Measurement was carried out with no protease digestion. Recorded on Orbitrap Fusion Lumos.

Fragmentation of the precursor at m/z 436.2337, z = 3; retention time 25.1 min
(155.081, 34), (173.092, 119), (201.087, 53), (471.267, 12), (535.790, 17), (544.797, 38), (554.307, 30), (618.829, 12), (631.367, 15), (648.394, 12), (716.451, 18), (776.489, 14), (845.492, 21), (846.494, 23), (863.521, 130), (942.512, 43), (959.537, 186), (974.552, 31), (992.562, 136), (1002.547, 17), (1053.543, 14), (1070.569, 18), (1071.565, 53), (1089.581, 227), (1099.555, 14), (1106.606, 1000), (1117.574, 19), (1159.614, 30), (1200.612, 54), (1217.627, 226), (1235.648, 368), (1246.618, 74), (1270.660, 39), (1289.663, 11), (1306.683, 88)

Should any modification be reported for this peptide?
None.

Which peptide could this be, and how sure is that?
{"AENESKARVRF": "99%"}

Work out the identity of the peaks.
a2 (173.092), b2 (201.087), y9-18^2+ (544.797), y5-17 (631.367), y5 (648.394), y6 (776.489), y7-17 (846.494), y7 (863.521), y8-18 (974.552), y8 (992.562), y9-17 (1089.581), y9 (1106.606), y10-18 (1217.627), y10 (1235.648), precursor (1306.683)

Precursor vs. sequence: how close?
The calculated value is m/z 436.2336, and the resulting error is +0.2 ppm.

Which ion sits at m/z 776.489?
m/z 776.489 = y6; the last 6 residues (KARVRF), charge 1+.